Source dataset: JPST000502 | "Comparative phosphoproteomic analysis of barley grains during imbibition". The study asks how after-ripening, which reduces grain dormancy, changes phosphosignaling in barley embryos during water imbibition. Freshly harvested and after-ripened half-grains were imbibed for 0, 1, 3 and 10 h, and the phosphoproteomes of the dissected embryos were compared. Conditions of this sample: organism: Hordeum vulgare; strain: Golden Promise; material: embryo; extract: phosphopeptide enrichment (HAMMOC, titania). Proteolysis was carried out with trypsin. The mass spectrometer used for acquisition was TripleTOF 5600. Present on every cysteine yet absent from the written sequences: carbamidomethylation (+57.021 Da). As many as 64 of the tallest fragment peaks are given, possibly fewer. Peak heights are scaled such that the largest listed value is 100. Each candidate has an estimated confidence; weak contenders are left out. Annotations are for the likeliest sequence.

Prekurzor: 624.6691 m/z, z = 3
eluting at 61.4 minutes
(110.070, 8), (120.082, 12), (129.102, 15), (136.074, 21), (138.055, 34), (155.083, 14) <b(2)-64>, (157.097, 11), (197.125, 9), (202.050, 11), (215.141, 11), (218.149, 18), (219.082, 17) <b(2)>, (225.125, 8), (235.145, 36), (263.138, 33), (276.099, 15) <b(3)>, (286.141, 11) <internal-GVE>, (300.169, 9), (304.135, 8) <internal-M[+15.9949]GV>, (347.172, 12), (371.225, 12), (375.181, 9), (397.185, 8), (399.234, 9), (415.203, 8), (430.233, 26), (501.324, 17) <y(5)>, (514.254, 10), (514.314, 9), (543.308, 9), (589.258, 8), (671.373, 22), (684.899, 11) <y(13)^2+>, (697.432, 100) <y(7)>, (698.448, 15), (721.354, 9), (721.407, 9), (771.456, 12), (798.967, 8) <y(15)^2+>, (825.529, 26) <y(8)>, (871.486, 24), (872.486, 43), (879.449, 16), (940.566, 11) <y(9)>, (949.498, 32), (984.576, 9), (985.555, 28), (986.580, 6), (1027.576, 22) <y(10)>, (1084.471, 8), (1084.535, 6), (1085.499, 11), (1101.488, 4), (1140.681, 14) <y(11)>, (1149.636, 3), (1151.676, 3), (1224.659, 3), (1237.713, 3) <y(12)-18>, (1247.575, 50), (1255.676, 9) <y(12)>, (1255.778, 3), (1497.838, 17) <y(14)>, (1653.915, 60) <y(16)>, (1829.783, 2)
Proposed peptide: AM[+15.9949]GVELDLSDKPVGLGVR
Conf.: 99%
Modifications: oxidation on M2
Elemental formula: C80H138N22O27S
Theoretical neutral mass: 1870.9822 Da
Precursor error: +1.7 ppm
Measured neutral mass: 1870.985 Da